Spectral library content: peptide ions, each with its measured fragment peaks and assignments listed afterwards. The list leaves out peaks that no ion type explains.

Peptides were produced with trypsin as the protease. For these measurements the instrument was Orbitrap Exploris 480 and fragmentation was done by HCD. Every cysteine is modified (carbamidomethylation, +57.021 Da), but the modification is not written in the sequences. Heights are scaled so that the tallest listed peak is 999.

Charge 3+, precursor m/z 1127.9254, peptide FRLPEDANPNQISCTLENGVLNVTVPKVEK
120.0811 <126> [imm(F)]
129.1024 <199> [y1-H2O+]
226.1555 <151> [internal PK]
375.2260 <88> [y3+]
600.3729 <999> [y5+]
641.8025 <176> [b11++]
699.4319 <133> [y6+]
758.3865 <167> [b6+]
800.4980 <271> [y7+]
829.4282 <91> [b7+]
863.9075 <109> [b15-NH3++]
872.4190 <136> [b15++]
899.5566 <111> [y8+]
943.4633 <528> [b8+]
1013.6029 <254> [y9+]
1079.0116 <96> [b19++]
1079.5038 <234> [b19++ isotope]
1119.5135 <139> [b20-H2O++]
1120.0331 <89> [b20-NH3++]
1120.5352 <155> [b20-NH3++ isotope]
1121.9099 <101> [parent-H2O+++]
1122.2487 <383> [parent-NH3+++]
1154.5801 <152> [b10+]
1333.6652 <94> [b24-NH3++]
1383.2063 <90> [b25-NH3++]
1395.7018 <256> [b12+]
1396.7173 <322> [b12+ isotope]
1397.7228 <363> [b12+ 2nd isotope]
1525.8646 <91> [y14+]
Confidence in the match: 99%

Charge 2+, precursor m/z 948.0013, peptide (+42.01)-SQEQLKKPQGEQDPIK
101.0710 <49> [imm(Q)]
102.0549 <50> [a1+]
129.1025 <290> [y1-H2O+]
147.1133 <113> [y1+]
183.1500 <70> [internal PI-CO]
211.1440 <60> [internal PI]
240.0980 <255> [b2-H2O+]
242.1863 <59> [y2-H2O+]
257.1972 <75> [internal KK]
258.1092 <203> [b2+]
357.2502 <831> [y3+]
369.1429 <61> [b3-H2O+]
386.1669 <82> [internal QEQ]
387.1519 <299> [b3+]
472.2781 <61> [y4+]
497.1972 <63> [b4-H2O+]
515.2106 <311> [b4+]
600.3309 <66> [y5+]
628.2935 <235> [b5+]
655.2728 <85> [internal PQGEQD]
754.9293 <116> [y13++]
769.8776 <173> [b13++]
770.3792 <178> [b13++ isotope]
786.3986 <88> [y7+]
874.9446 <129> [b15++]
884.4818 <638> [b7+]
938.9915 <193> [parent-H2O++]
1011.5125 <999> [y9+]
1121.6071 <65> [y10-H2O+]
1139.6089 <395> [y10+]
1267.7053 <195> [y11+]
1380.7933 <87> [y12+]
1538.7501 <470> [b13+]
Confidence in the match: 99%

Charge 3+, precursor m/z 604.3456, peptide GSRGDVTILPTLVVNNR
175.1195 <186> [y1+]
456.7677 <336> [y8++]
502.2744 <250> [y4+]
601.3433 <330> [y5+]
655.3168 <181> [b7-H2O+]
673.3307 <318> [b7+]
714.4306 <295> [y6+]
786.4130 <800> [b8+]
815.4760 <228> [y7+]
871.5049 <174> [a9+]
894.5181 <156> [y8-H2O+]
899.4962 <571> [b9+]
912.5284 <999> [y8+]
Confidence in the match: 99%